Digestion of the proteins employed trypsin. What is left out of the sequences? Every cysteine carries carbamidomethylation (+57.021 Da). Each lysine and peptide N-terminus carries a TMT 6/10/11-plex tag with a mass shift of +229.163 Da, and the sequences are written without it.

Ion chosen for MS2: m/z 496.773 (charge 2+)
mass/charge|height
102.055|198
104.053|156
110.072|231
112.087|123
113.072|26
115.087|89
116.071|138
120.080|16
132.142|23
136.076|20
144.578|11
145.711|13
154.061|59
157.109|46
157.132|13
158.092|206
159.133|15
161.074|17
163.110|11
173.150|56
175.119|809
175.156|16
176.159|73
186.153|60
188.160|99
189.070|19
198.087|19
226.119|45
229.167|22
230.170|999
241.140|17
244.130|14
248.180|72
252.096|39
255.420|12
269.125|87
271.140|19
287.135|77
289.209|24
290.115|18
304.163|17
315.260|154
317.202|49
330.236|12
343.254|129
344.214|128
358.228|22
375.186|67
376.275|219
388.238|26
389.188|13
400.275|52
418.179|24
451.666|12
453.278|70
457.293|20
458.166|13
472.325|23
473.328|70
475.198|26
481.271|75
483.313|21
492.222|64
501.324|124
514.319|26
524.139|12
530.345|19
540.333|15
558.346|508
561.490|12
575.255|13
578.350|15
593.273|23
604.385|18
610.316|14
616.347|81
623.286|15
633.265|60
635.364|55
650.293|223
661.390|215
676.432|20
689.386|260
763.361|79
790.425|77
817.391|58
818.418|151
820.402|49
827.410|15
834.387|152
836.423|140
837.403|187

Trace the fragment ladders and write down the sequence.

Neutral precursor mass: 991.531 Da, from m/z 496.773 at charge 2+.

y fragments, read from the C-terminus, starting with one water and one proton (19.018):
y1 175.119: +156.101 = R
y2 304.163: +129.044 = E
y4 492.222: +188.059 = a mass that would fit G + M
y5 593.273: +101.051 = T
y6 650.293: +57.020 = G
Final y -> MH+: 342.25 = L/I with the terminal +229.16

Reading the b ions from the N-terminus, with a proton (1.007) as the start:
b1 343.254: +342.247 = L/I with the terminal +229.16
b2 400.275: +57.021 = G
b3 501.324: +101.049 = T
b4 558.346: +57.022 = G
b5 689.386: +131.040 = M
Whole peptide (MH+, less water) minus the last b ion: 285.14 = a mass that would fit E + R, or V + W

The matched peptide reads LGTGMER and has a calculated mass of 991.532 Da. Caveat: nothing in these steps tells L from I.

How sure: secure, 99%
Fragment matches:
230.170: whole tag
175.119: y1
558.346: b4
689.386: b5
650.293: y6
661.390: a5
158.092: y1-NH3
102.055: immonium E
104.053: immonium M
315.260: a1
343.254: b1
501.324: b3
112.087: immonium R-NH3
287.135: y2-NH3
473.328: a3
492.222: y4
633.265: y6-NH3
400.275: b2
157.109: y1-H2O
475.198: y4-NH3
418.179: y3-NH3
593.273: y5
483.313: b3-H2O
189.070: internal GM
290.115: internal TGM
161.074: internal GM-CO
304.163: y2
540.333: b4-H2O